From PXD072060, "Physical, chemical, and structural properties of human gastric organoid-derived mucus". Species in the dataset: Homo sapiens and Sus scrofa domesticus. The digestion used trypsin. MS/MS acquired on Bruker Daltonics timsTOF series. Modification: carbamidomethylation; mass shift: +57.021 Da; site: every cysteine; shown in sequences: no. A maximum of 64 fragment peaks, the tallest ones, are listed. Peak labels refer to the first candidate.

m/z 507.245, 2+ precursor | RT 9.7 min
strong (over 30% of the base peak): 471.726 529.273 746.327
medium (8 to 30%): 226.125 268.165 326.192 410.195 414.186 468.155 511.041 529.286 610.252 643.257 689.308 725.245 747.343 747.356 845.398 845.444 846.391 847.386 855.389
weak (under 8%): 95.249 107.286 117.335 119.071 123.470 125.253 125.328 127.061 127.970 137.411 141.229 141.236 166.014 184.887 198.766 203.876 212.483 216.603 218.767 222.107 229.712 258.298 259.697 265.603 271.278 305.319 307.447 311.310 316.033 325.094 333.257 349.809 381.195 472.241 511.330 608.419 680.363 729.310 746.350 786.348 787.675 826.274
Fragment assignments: b3 268.165, y9^2+ 471.726, y5 529.273, y6 689.308, y7-NH3 729.310, y7 746.327, y8 845.398
Best candidate: APVGCPEGAR
Certainty: 0.99
Measured neutral mass: 1012.475 Da
Specificity: one end was not made by the enzyme